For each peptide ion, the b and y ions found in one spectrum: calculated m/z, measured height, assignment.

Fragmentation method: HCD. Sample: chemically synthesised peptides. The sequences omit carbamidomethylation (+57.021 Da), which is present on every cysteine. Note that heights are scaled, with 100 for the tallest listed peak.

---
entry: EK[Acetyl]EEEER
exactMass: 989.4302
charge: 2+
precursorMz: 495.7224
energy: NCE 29
mz_values: [175.1190, 300.1554, 304.1616, 431.2010, 433.2041, 562.2467, 691.2893]
intensity_values: [13, 6, 20, 6, 22, 40, 100]
label: ["y1", "b2", "y2", "y6++", "y3", "y4", "y5"]

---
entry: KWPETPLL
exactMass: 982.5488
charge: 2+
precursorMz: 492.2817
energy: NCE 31
mz_values: [132.1019, 245.1860, 315.1815, 321.6659, 342.2387, 412.2343, 443.2864, 541.2769, 642.3246, 669.3818, 852.4614]
intensity_values: [57, 23, 9, 2, 34, 5, 7, 14, 100, 5, 22]
label: ["y1", "y2", "b2", "b5++", "y3", "b3", "y4", "b4", "b5", "y6", "b7"]

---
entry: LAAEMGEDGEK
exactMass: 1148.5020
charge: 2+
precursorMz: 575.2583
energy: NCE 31
mz_values: [147.1128, 185.1284, 256.1656, 276.1554, 333.1768, 383.1578, 385.2082, 448.2038, 483.1977, 516.2487, 577.2464, 634.2679, 765.3083, 894.3510, 965.3881, 1036.4252]
intensity_values: [7, 68, 20, 1, 16, 2, 7, 12, 2, 2, 5, 53, 65, 36, 100, 37]
label: ["y1", "b2", "b3", "y2", "y3", "y7++", "b4", "y4", "y9++", "b5", "y5", "y6", "y7", "y8", "y9", "y10"]

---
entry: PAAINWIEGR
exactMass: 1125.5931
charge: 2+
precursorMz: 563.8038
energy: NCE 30
mz_values: [169.0972, 175.1190, 232.1404, 240.1343, 353.2183, 361.1830, 467.2613, 474.2671, 653.3406, 660.3464, 774.3893, 887.4734, 958.5105, 1029.5476]
intensity_values: [43, 5, 16, 69, 15, 14, 9, 23, 6, 50, 100, 39, 69, 48]
label: ["b2", "y1", "y2", "b3", "b4", "y3", "b5", "y4", "b6", "y5", "y6", "y7", "y8", "y9"]